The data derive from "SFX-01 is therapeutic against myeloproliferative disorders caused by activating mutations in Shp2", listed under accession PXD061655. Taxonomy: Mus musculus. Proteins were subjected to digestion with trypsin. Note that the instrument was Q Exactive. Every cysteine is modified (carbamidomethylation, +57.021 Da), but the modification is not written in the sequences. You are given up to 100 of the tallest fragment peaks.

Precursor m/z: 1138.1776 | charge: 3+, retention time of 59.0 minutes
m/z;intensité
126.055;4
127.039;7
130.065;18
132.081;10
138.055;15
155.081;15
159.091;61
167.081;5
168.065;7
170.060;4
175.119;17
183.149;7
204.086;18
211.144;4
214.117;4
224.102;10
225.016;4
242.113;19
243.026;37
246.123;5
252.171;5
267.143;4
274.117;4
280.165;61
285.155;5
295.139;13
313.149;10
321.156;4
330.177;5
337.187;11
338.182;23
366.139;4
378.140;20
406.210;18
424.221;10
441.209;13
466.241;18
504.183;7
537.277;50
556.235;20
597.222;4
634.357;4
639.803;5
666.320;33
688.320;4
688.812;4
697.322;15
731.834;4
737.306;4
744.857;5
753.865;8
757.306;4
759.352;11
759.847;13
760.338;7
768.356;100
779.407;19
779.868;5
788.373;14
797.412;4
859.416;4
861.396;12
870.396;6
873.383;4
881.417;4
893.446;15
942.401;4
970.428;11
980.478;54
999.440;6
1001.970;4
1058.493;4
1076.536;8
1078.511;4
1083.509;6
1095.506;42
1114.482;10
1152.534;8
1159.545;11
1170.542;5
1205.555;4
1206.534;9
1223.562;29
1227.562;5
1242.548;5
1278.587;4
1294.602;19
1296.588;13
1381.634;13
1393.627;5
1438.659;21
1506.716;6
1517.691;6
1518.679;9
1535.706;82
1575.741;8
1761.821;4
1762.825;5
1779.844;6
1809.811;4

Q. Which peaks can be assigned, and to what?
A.
175.119,y1 +R
338.182,y2 +Y
466.241,y3 +Q
537.277,y4 +A
666.320,y5 +E
779.407,y6 +L
893.446,y7 +N
980.478,y8 +S
1095.506,y9 +D
1223.562,y10 +Q
1294.602,y11 +A
1381.634,y12 +S
1438.659,y13 +G
1535.706,y14 +P
768.356,y14²⁺
861.396,y15²⁺ +W
378.140,b3 +S(+79.97)PL
321.156,y2-NH3
1205.555,y10-H2O
1206.534,y10-NH3
1517.691,y14-H2O
1518.679,y14-NH3
759.352,y14-H2O²⁺
759.847,y14-NH3²⁺
167.081,b2-H3PO4
280.165,b3-H3PO4
337.187,b4-H3PO4
424.221,b5-H3PO4
504.183,b5-H2O
634.357,b7-H3PO4
797.412,b8-H3PO4
639.803,b12-H3PO4²⁺
1393.627,b13-H3PO4
697.322,b13-H3PO4²⁺
737.306,b13-H2O²⁺
1506.716,b14-H3PO4
753.865,b14-H3PO4²⁺
1779.844,b16-H3PO4
155.081,internal PG
183.149,internal PL-CO
211.144,internal PL
224.102,internal GSP-H2O
242.113,internal GSP
246.123,internal SW-CO
274.117,internal SW
313.149,internal PGSA
441.209,internal PGSAQ
556.235,internal PGSAQD
159.091,immonium W

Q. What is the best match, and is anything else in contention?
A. S(+79.97)PLGSPIYHNTEDLSWPGSAQDSNLEAQYR
How sure: 98%